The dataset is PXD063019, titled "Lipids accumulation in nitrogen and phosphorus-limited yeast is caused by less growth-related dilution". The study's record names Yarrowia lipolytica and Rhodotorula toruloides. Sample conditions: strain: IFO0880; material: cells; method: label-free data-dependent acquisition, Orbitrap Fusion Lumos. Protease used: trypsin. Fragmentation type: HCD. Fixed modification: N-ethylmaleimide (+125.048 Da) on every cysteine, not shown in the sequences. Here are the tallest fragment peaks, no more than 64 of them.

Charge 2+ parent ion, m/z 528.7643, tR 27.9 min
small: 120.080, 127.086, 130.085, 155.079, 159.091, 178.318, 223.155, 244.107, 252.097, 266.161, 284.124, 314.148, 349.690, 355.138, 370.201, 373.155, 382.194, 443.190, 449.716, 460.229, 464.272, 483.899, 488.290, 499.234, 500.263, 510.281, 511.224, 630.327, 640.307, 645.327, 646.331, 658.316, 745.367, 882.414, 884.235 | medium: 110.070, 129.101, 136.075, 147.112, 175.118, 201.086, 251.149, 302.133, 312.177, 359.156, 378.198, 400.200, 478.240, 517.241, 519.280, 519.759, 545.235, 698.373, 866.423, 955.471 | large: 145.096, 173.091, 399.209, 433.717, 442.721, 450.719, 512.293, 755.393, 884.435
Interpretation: TAEGWISHR (prob. 99%)
Molecular formula: C46H69N15O14 | Error: -0.8 ppm | Bonds covered: 8 of 8 | Neutral mass: 1055.514 Da | Residues the ladder does not order: none
Ion assignments: imm. H (110.070) | a2 (145.096) | b2-H2O (155.079) | imm. W (159.091) | b2 (173.091) | y1 (175.118) | int. AE (201.086) | int. GW (244.107) | b3-H2O (284.124) | b3 (302.133) | y2 (312.177) | y5²⁺ (349.690) | b4 (359.156) | y6²⁺ (378.198) | y3 (399.209) | y7-H2O²⁺ (433.717) | y7²⁺ (442.721) | y8²⁺ (478.240) | y4 (512.293) | a5 (517.241) | prec-H2O²⁺ (519.759) | b5 (545.235) | a6 (630.327) | b6-H2O (640.307) | b6 (658.316) | y5 (698.373) | y6 (755.393) | y7-H2O (866.423) | b8 (882.414) | y7 (884.435) | y8 (955.471)